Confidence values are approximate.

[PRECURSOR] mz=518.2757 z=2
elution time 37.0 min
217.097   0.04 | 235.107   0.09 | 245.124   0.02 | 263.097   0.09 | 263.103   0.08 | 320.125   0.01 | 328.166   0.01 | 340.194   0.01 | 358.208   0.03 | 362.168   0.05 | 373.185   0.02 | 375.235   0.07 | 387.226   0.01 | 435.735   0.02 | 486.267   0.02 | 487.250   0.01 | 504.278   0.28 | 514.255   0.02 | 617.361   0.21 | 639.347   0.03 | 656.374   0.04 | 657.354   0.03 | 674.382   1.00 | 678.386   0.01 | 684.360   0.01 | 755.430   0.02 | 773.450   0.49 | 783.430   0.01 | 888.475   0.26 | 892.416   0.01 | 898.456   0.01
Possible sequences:
1. FDVGLELSR (99%)
Error: -2.7 ppm
Backbone bonds with an ion: 6 of 8
From protein: TonB-dependent receptor (CCNA_00028, A0A0H3C5S7)
Organism: Caulobacter vibrioides
Neutral mass: 1034.537 Da
Ions assigned:
674.382 y6
773.450 y7
504.278 y4
888.475 y8
617.361 y5
235.107 a2
263.103 b2
375.235 y3
362.168 b3
656.374 y6-H2O
358.208 y3-NH3
657.354 y6-NH3
435.735 y8-H2O(2+)
486.267 y4-H2O
755.430 y7-H2O
245.124 y2-NH3
387.226 y7(2+)
487.250 y4-NH3

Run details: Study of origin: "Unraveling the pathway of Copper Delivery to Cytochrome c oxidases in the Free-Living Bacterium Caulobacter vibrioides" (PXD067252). Species of origin: Caulobacter vibrioides NA1000. The digestion used trypsin. Acquisition instrument: timsTOF Pro.